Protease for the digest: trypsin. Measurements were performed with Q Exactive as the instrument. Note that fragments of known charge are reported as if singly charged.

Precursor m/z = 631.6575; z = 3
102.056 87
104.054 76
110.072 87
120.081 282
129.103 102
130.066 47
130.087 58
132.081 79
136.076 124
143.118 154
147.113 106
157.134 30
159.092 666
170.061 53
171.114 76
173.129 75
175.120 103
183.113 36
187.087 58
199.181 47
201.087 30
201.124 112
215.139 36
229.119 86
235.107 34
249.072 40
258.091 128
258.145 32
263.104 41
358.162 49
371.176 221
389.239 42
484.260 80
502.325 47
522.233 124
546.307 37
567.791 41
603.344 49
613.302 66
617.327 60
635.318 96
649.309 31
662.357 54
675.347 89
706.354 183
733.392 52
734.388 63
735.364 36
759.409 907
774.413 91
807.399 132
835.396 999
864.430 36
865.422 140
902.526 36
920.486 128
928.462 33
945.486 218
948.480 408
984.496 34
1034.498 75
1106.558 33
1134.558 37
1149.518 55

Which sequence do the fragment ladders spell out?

Since the precursor at m/z 631.6575 has charge 3+, its neutral mass is 1891.951 Da.

y ions in order from the C-terminus, measured from water plus a proton (19.018):
y1 147.113: +128.095 = K
y3 389.239: +242.126 = maybe E + L/I, or K + N; order not shown
y4 502.325: +113.086 = L/I
y5 662.357: +160.032 = C(+57.02)
y6 759.409: +97.052 = P
y7 945.486: +186.077 = W
Delta mass, final y ion to intact peptide (MH+): 947.47 = an unassigned stretch

b series read N-terminus first; origin at a proton (1.007):
b? 522.233: +521.226 = an unassigned stretch
b? 635.318: +113.085 = L/I
b? 706.354: +71.036 = A
b? 835.396: +129.042 = E
b? 948.480: +113.084 = L/I
b? 1134.558: +186.078 = W

These steps get as far as [521.226 Da]LAELWPC(+57.02)L[242.126 Da]K, leaving the gaps open. L = Leu or Ile.

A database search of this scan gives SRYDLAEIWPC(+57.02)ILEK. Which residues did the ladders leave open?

The gap of 521.226 is SRYD, calculated 521.223.
The gap of 242.126 is LE, calculated 242.127.
The whole peptide comes to 1891.950 Da, against 1891.951 measured.

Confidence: high
Marked peaks: 835.396: b7; 759.409: y6; 159.092: imm W; 948.480: b8; 371.176: int PC(+57.02)I; 945.486: y7; 706.354: b6; 865.422: b14-NH3²⁺; 807.399: a7; 920.486: a8; 258.091: int PC(+57.02); 522.233: b4; 136.076: imm Y; 201.124: int DL-CO; 147.113: y1; 129.103: y1-H2O; 635.318: b5; 102.056: imm E; 229.119: int DL; 484.260: int PC(+57.02)IL; 613.302: int PC(+57.02)ILE; 130.087: y1-NH3; 662.357: y5; 502.325: y4; 130.066: y2-NH3²⁺; 389.239: y3; 567.791: b9²⁺; 1134.558: b9; 735.364: y12-NH3²⁺; 928.462: y7-NH3; 1106.558: a9; 258.145: y2-H2O; 201.087: int AE